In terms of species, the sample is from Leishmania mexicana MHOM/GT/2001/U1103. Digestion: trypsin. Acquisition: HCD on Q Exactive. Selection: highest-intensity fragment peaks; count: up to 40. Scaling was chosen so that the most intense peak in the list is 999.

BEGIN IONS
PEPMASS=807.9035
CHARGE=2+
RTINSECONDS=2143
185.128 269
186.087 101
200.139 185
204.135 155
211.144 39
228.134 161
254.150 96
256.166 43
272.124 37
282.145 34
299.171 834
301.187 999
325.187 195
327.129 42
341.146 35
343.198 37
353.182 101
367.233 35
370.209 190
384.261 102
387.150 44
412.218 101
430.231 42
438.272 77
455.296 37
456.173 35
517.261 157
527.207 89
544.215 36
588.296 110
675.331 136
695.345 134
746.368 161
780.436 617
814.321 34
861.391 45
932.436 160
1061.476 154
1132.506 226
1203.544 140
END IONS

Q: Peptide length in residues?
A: Residues: 17.

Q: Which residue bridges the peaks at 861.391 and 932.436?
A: Observed 71.045, residue mass 71.037, matched to alanine (A).

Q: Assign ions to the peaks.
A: b2 at 185.128, int AN at 186.087, int NL-CO at 200.139, y2 at 204.135, int NL at 228.134, int LAA at 256.166, int AAE at 272.124, b3-NH3 at 282.145, b3 at 299.171, y3 at 301.187, int ANLA at 370.209, int AEAD at 387.150, y4-H2O at 412.218, y4 at 430.231, y5 at 517.261, y6 at 588.296, y7 at 675.331, y8 at 746.368, y9 at 861.391, y10 at 932.436, y11 at 1061.476, y12 at 1132.506, y13 at 1203.544

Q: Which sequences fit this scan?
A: LANLAAEADASASEPGK
Reliability: 0.99

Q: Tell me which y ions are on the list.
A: y2, y3, y4, y5, y6, y7, y8, y9, y10, y11, y12 and y13.

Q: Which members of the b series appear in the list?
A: b2 and b3.